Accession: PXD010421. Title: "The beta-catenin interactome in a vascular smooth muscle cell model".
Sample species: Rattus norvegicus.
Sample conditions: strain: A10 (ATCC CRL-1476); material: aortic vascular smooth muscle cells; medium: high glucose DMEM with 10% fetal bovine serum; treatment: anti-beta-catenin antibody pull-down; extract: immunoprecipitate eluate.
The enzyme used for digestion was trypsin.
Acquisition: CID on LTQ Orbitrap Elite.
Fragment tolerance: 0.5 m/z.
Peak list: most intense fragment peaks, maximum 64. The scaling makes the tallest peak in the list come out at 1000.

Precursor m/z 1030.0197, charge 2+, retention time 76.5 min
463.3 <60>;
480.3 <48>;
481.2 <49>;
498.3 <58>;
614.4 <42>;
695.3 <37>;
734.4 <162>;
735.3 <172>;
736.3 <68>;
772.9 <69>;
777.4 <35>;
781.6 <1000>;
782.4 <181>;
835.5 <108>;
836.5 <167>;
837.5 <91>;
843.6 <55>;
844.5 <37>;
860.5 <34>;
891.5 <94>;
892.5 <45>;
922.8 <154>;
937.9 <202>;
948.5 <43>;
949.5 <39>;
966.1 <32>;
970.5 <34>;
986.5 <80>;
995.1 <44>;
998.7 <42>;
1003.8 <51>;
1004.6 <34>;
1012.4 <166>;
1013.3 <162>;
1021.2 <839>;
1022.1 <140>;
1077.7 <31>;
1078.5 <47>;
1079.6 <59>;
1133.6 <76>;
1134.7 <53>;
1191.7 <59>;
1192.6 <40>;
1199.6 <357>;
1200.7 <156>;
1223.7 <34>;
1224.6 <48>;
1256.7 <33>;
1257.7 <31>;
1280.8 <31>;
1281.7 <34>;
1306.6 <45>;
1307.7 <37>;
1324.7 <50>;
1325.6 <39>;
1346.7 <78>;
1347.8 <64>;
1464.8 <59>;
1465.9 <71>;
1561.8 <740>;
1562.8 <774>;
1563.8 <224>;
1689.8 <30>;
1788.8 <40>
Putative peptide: QGPSQPPSFLENYQTLPR [99%]
Monoisotopic mass: 2058.0171 Da; Precursor mass error: +3.8 ppm; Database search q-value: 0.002; Protein match: Pleckstrin homology domain containing A7 (Plekha7, A0A8I6A1V7); Neutral mass: 2058.025 Da; Order not shown by the fragments: P3-S4, P7-S8, L10-E11, Q14-R18
Labelled peaks: 480.3: b5-H2O, 481.2: b5-NH3, 498.3: b5, 614.4: y5, 777.4: y6, 781.6: y13++, 836.5: y14-H2O++, 891.5: y7, 892.5: y7 iso1, 937.9: y16++, 966.1: y17++, 1021.2: precursor-H2O++, 1133.6: y9, 1134.7: y9 iso1, 1280.8: y10, 1464.8: y12, 1561.8: y13, 1562.8: y13 iso1, 1689.8: y14